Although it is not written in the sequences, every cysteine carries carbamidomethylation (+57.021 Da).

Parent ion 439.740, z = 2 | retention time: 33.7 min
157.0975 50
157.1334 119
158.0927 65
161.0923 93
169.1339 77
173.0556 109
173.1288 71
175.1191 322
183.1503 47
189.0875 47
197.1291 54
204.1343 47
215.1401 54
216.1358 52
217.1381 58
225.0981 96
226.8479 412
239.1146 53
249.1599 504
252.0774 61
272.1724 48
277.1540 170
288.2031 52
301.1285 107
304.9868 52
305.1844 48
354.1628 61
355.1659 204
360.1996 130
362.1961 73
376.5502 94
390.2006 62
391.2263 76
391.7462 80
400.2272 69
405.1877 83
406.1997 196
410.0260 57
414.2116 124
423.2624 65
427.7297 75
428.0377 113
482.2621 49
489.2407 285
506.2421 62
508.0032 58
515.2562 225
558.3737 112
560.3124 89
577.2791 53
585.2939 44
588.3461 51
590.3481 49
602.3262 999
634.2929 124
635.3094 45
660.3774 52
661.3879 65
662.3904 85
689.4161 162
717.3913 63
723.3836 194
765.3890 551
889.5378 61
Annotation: 158.09 -> y1-NH3+; 175.12 -> y1+; 249.16 -> a2+; 277.15 -> b2+; 360.20 -> y3+; 406.20 -> int(YLE); 489.24 -> y4+; 585.29 -> y5-NH3+; 602.33 -> y5+; 765.39 -> y6+
Proposed peptides:
1. IYLEQGR 99%
Modified residues: none
Elemental formula: C39H63N11O12
Theoretical neutral mass: 877.4658 Da
Explained intensity: 41%
Backbone bonds with an ion: 5 of 6
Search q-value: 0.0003
Source protein: Glucose-1-phosphate thymidylyltransferase 1 (rfbA, P37744)
Observed mass: 877.465 Da

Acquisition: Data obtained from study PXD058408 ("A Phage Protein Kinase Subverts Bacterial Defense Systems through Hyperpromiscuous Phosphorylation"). Biological source: Escherichia coli. Enzyme used for proteolysis: trypsin. Frag. method: HCD.